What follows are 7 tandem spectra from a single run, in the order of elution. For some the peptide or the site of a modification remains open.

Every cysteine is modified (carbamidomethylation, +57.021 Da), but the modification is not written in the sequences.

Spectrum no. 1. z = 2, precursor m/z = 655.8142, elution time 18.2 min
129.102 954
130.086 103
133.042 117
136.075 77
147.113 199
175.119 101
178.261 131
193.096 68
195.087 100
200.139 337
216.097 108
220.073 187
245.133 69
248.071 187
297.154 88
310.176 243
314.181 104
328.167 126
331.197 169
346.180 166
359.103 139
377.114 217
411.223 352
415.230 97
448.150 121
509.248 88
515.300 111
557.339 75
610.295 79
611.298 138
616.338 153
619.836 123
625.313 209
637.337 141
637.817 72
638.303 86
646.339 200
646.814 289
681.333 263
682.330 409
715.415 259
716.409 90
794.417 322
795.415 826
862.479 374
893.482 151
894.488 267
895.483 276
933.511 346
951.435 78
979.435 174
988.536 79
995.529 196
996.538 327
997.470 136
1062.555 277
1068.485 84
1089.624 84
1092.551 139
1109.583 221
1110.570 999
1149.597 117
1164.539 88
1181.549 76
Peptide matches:
  CSEAFVREPSK as its M+1 isotope 99%
Interpreted peaks: 129.102 y1-H2O | 130.086 y1-NH3 | 133.042 a1 | 147.113 y1 | 220.073 a2 | 248.071 b2 | 331.197 y3 | 359.103 b3-H2O | 377.114 b3 | 448.150 b4 | 616.338 y5 | 715.415 y6 | 862.479 y7 | 933.511 y8 | 951.435 a8 | 979.435 b8 | 1062.555 y9 | 1149.597 y10

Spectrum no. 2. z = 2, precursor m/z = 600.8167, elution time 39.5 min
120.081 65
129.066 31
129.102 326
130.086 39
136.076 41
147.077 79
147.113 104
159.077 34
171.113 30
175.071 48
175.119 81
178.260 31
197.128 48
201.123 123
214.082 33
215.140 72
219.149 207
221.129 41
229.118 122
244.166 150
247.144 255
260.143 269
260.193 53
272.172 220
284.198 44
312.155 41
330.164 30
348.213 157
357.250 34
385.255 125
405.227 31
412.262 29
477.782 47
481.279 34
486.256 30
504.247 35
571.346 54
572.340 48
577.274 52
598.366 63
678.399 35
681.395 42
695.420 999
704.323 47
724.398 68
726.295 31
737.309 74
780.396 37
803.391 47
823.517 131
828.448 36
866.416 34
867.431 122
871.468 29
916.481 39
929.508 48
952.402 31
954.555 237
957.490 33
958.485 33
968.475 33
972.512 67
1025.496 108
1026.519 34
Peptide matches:
  VETFSGVYK(+43.01)K 40%
Interpreted peaks: 120.081 F immonium | 129.102 y1-H2O | 130.086 y1-NH3 | 136.076 Y immonium | 147.113 y1 | 201.123 a2 | 229.118 b2 | 312.155 b3-H2O | 330.164 b3 | 481.279 y3 | 724.398 y6 | 871.468 y7 | 972.512 y8

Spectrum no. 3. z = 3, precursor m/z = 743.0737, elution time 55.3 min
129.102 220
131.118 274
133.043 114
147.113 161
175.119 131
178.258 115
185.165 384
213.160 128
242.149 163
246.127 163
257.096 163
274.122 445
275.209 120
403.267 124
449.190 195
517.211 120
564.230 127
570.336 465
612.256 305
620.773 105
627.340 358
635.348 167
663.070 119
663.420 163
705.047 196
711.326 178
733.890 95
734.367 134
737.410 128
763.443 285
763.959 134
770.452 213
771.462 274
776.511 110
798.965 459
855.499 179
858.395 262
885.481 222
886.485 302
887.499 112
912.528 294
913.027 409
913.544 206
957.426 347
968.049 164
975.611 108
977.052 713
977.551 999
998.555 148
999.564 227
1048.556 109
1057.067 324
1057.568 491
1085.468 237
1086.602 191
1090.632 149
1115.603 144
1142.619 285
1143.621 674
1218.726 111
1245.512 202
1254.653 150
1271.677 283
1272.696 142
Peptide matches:
  LCENIAGHLKDAQLFIQKK as its M+1 isotope 99%
Interpreted peaks: 129.102 y1-H2O | 133.043 C(cam) immonium | 147.113 y1 | 242.149 internal IAG | 246.127 a2 | 274.122 b2 | 275.209 y2 | 403.267 y3 | 517.211 b4 | 663.420 y5 | 705.047 y18+++ | 763.443 y13++ | 776.511 y6 | 798.965 y14++ | 855.499 y15++ | 912.528 y16++ | 913.027 y16++ M+1 | 968.049 y17-H2O++ | 975.611 y8 | 977.052 y17++ | 977.551 y17++ M+1 | 1048.556 y18-NH3++ | 1057.067 y18++ | 1057.568 y18++ M+1 | 1090.632 y9 | 1218.726 y10

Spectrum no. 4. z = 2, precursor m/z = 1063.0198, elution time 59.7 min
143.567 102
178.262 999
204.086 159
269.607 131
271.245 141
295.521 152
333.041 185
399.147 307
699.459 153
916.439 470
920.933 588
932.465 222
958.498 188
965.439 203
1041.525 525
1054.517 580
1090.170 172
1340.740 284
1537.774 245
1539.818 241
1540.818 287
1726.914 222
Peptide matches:
  CTHWAEGGQGALALAQ(+0.98)AVQR 20%
  CTHWAEGGQGALALAQAVQ(+0.98)R 15%
  CTHWAEGGQ(+0.98)GALALAQAVQR 15%
Too few site-determining ions to place the modification firmly.
Interpreted peaks (first sequence): 399.147 b3 | 1054.517 precursor-NH3++ | 1340.740 y14 | 1540.818 y16 | 1726.914 y17

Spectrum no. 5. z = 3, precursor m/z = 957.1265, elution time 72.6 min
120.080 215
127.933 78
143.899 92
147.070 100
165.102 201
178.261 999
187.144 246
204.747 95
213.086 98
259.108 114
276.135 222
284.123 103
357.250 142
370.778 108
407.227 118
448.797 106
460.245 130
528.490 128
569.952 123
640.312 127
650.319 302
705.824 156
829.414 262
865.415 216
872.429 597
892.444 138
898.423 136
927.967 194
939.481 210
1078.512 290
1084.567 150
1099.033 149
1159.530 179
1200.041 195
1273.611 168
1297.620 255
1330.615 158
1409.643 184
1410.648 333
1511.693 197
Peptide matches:
  FQPGETLTEILETPATNEQ(+0.98)EAEHQR 30%
  FQPGETLTEILETPATN(+0.98)EQEAEHQR 15%
Too few site-determining ions to place the modification firmly.
Interpreted peaks (first sequence): 120.080 F immonium | 259.108 b2-NH3 | 276.135 b2 | 640.312 y5 | 705.824 y12++ | 865.415 y23+++ | 898.423 y7 | 1297.620 y23++ | 1410.648 y12 | 1511.693 y13

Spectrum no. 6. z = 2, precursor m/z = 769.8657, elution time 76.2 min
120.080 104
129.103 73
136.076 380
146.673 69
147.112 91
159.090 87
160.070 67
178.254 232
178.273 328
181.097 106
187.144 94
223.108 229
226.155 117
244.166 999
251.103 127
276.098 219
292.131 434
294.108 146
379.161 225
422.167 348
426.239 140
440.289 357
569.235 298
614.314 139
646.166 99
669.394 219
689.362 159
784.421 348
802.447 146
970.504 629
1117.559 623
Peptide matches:
  (+43.01)-SYQFWDTQPVPK 90%
Interpreted peaks: 120.080 F immonium | 129.103 y1-H2O | 136.076 Y immonium | 147.112 y1 | 159.090 W immonium | 226.155 y2-H2O | 244.166 y2 | 276.098 b2-H2O | 292.131 internal YQ | 294.108 b2 | 422.167 b3 | 440.289 y4 | 569.235 b4 | 614.314 y10-H2O++ | 669.394 y6 | 784.421 y7 | 970.504 y8 | 1117.559 y9

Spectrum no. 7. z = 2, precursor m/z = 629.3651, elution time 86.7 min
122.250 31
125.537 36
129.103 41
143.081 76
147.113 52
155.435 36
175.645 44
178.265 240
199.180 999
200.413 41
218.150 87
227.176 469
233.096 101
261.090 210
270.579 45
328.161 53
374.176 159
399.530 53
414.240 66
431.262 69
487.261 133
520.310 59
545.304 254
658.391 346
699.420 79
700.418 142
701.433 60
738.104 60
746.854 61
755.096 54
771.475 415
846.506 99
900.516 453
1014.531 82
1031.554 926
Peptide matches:
  LIMELINNVAK 99%
Interpreted peaks: 129.103 y1-H2O | 147.113 y1 | 199.180 a2 | 218.150 y2 | 227.176 b2 | 233.096 internal ME-CO | 261.090 internal ME | 328.161 internal NNV | 374.176 internal IME | 414.240 y4-NH3 | 431.262 y4 | 487.261 b4 | 545.304 y5 | 658.391 y6 | 771.475 y7 | 900.516 y8 | 1014.531 y9-NH3 | 1031.554 y9

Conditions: Species: Mus musculus. Sample details: material: kidney; time: adult; extract: 80S ribosome (monosome) proteins. enzyme=trypsin. Mass spectrometer Orbitrap Fusion Lumos, fragmentation HCD.